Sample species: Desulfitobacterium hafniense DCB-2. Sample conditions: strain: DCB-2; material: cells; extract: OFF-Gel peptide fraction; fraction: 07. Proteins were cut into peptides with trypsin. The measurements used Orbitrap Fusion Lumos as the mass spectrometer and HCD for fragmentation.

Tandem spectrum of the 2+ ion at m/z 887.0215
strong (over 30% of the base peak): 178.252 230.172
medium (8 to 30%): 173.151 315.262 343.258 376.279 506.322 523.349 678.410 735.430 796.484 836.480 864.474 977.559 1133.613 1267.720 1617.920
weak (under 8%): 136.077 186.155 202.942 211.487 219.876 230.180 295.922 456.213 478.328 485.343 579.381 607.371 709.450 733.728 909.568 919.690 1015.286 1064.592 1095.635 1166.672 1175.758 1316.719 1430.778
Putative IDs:
- (+229.16)-LYTAGEISSVFK(+229.16) - secure
Elemental formula: C77[13C]8H135N15[15N]2O23 | Calculated mass: 1772.0126 Da | Mass error: +8.9 ppm | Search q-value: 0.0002 | From protein: Fumarate reductase/succinate dehydrogenase flavoprotein domain protein (Dhaf_2538, B8FUF1) | Neutral mass: 1772.028 Da
Interpreted peaks: 136.077 (imm(Y)), 230.172 (intact tag), 315.262 (a(1)), 343.258 (b(1)), 376.279 (y(1)), 478.328 (a(2)), 506.322 (b(2)), 523.349 (y(2)), 579.381 (a(3)), 607.371 (b(3)), 678.410 (b(4)), 709.450 (y(4)), 735.430 (b(5)), 796.484 (y(5)), 836.480 (a(6)), 864.474 (b(6)), 909.568 (y(6)), 977.559 (b(7)), 1064.592 (b(8)), 1095.635 (y(8)), 1133.613 (b(9)-H2O), 1166.672 (y(9)), 1267.720 (y(10)), 1430.778 (y(11))